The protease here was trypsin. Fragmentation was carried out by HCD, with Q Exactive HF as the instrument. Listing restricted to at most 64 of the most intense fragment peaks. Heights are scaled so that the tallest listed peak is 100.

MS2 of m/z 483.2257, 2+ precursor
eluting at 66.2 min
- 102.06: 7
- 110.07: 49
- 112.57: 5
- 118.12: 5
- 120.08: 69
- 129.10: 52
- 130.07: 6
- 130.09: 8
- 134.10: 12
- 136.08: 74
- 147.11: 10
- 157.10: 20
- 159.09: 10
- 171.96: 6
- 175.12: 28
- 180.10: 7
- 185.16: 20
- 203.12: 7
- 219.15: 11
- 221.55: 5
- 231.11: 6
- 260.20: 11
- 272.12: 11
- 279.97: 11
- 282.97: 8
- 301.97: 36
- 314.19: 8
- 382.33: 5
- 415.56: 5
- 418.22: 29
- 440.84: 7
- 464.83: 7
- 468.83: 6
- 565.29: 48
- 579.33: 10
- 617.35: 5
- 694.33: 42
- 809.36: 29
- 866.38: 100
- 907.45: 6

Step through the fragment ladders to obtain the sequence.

Precursor at m/z 483.2257 and 2+, hence neutral mass 964.437 Da.

y series read C-terminus first; origin at water plus a proton (19.018):
y1 175.12: +156.10 = R
y3 418.22: +243.10 = perhaps D + Q, or E + N, or G + W (order unknown)
y4 565.29: +147.07 = F
y5 694.33: +129.04 = E
y6 809.36: +115.03 = D
y7 866.38: +57.02 = G
The last y ion falls 99.06 short of MH+, which corresponds to V

b series | from N-terminus | start H+ (1.007):
b 157.10: +156.09 = perhaps R, or G + V (order unknown)
b 272.12: +115.02 = D

Together the steps give VGDEF[gap 243.10]R, with each open stretch written as its mass.

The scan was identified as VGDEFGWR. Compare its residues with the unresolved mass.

243.10 Da is GW, whose residues add up to 243.101.
Whole peptide: calculated 964.440 Da, measured 964.437.

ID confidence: 0.99
Peak assignments: immonium E at 102.06 | immonium F at 120.08 | a2 at 129.10 | b2 at 157.10 | immonium W at 159.09 | y1 at 175.12 | b3 at 272.12 | y3 at 418.22 | y4 at 565.29 | y5 at 694.33 | y6 at 809.36 | y7 at 866.38